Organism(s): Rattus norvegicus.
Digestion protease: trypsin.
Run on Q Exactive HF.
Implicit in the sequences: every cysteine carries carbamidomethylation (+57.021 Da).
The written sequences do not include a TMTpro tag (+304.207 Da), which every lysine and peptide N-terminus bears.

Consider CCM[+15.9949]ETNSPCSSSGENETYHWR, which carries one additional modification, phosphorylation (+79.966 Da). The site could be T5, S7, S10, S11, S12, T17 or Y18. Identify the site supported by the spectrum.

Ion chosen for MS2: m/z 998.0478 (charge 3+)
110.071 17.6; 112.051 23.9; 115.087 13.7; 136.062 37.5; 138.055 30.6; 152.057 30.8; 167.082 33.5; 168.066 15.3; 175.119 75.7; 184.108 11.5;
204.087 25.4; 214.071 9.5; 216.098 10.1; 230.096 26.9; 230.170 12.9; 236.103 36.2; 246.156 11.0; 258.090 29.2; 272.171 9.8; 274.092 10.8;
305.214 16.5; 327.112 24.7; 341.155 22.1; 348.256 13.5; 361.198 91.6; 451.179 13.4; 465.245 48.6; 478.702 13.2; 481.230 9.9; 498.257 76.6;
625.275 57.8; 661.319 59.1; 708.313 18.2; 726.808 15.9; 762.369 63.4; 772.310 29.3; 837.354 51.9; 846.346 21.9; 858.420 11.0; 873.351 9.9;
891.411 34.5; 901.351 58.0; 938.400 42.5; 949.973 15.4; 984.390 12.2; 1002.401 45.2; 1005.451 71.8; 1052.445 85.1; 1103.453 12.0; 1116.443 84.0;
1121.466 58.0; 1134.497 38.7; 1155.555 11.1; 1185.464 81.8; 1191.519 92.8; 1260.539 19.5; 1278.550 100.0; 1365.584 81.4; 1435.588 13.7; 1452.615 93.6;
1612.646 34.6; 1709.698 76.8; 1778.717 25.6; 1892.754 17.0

Position of the modification: S7. Written out: CCM[+15.9949]ETNS[+79.9663]PCSSSGENETYHWR. Modification at S7 explains b5 at 1002.401 and b6 at 1116.443; modification at T5 does not. For y12 at 1452.615, y13 at 1612.646 and y14 at 1709.698, S7 gives a match and placement on S10 gives none. The site that agrees with y11 at 1365.584, y12 at 1452.615 and y14 at 1709.698 is S7 and not S11.

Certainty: firm
Explained peaks: 175.119 y1; 361.198 y2; 498.257 y3; 661.319 y4; 762.369 y5; 891.411 y6; 1005.451 y7; 1134.497 y8; 1191.519 y9; 1278.550 y10; 1365.584 y11; 1452.615 y12; 726.808 y12^2; 1612.646 y13; 1709.698 y14; 465.245 b1; 625.275 b2; 772.310 b3; 901.351 b4; 1002.401 b5; 1116.443 b6; 481.230 y3-NH3; 1260.539 y10-H2O; 1435.588 y12-NH3; 846.346 y14-H2O^2; 1778.717 y15-H3PO4; 1892.754 y16-H3PO4; 708.313 b3-CH4SO; 837.354 b4-CH4SO; 938.400 b5-CH4SO; 984.390 b5-H2O; 1052.445 b6-CH4SO; 1185.464 b7-H3PO4; 216.098 int. TN; 230.096 int. PC-CO; 258.090 int. PC; 110.071 immonium H; 305.214 whole tag